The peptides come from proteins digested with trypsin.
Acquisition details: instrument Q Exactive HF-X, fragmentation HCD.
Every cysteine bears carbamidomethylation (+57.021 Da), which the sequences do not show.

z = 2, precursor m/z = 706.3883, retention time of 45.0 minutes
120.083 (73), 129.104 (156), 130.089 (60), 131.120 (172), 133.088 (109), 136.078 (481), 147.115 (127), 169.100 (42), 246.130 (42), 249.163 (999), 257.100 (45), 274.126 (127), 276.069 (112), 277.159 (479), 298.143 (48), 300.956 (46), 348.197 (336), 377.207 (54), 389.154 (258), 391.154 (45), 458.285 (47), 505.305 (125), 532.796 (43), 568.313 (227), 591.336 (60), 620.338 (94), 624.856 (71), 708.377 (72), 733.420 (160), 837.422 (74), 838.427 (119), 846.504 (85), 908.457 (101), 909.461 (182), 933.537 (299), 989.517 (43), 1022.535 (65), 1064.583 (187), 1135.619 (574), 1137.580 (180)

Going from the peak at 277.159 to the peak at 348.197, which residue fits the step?
For a gap of 71.038, the match is alanine (A), with residue mass 71.037.

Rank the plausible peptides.
YIAMSILDKTEK, probability 99%

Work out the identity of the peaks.
129.104 y1-H2O, 130.089 y1-NH3, 136.078 imm. Y, 147.115 y1, 249.163 a2, 277.159 b2, 348.197 b3, 377.207 y3, 505.305 y4, 532.796 y9(2+), 568.313 y10(2+), 620.338 y5, 624.856 y11(2+), 733.420 y6, 846.504 y7, 933.537 y8, 1064.583 y9, 1135.619 y10
Probably mixed in: LCDLAETFNGAAK (2+, m/z 705.35): 274.126 b2, 389.154 b3, 708.377 y7, 837.422 y8, 908.457 y9